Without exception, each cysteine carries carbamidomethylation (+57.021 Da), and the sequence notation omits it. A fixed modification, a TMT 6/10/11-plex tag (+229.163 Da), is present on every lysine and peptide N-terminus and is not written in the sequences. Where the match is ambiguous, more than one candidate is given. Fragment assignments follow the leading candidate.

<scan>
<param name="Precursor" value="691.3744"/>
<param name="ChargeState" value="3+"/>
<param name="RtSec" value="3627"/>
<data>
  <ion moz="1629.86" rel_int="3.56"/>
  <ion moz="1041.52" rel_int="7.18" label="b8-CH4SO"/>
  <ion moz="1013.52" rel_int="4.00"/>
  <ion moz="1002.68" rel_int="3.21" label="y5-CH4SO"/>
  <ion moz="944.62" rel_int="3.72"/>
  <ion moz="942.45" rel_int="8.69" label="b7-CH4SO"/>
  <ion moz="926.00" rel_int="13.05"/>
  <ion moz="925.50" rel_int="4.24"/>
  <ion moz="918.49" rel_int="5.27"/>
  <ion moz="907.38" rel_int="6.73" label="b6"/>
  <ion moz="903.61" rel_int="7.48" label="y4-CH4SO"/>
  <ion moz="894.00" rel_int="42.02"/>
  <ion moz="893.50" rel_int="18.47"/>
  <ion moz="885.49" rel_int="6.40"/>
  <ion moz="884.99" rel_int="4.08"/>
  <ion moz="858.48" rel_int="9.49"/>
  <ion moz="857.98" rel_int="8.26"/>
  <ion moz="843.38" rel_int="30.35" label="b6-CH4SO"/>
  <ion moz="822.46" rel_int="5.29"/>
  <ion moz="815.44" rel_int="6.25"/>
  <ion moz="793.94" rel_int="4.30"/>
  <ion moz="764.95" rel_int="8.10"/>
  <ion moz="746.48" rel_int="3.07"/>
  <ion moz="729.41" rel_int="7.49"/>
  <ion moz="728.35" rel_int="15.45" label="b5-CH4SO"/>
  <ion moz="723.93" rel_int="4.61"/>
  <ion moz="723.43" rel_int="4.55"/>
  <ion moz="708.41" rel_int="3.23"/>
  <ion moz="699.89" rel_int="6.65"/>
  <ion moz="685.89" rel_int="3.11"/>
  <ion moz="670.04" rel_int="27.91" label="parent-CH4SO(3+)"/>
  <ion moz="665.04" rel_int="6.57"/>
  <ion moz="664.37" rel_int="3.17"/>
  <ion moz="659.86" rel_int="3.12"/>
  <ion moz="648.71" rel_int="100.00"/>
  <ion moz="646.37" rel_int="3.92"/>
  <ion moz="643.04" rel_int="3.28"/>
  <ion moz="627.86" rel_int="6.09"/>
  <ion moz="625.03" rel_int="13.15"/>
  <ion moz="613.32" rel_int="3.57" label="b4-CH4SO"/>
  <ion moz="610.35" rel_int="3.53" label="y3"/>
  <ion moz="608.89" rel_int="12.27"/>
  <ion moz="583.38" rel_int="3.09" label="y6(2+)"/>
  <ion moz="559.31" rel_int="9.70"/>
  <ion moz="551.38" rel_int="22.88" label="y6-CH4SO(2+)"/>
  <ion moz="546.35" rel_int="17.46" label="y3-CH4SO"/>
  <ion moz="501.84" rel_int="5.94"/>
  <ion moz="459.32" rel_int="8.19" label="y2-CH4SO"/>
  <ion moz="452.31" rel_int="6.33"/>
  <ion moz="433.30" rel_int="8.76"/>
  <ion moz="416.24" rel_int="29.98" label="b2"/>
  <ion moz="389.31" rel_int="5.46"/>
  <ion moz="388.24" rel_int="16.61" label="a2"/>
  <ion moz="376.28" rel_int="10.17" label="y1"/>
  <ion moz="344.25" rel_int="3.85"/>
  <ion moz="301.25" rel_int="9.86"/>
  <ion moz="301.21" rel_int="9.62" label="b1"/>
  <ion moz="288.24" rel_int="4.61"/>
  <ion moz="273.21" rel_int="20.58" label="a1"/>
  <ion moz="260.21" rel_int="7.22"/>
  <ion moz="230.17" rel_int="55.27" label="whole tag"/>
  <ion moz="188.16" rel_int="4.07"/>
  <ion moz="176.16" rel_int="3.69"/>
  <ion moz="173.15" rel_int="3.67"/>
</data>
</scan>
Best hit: ADM(+15.99)NDDVVKSM(+15.99)K
Est. probability: 0.90
Explained intensity: 43%
Bond coverage: 5 of 11
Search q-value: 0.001
Source protein: Putative cell wall binding repeat 2-containing protein (Dhaf_4483, B8FWI6)
Location: 90-101
Observed mass: 2071.101 Da

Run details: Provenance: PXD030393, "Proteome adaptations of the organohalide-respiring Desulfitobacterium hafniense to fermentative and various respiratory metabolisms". Sample organism: Desulfitobacterium hafniense DCB-2. Experimental condition: strain: DCB-2; material: cells; extract: OFF-Gel peptide fraction; fraction: 02. The protein sample was treated with trypsin for digestion. Setup: Orbitrap Fusion Lumos, HCD.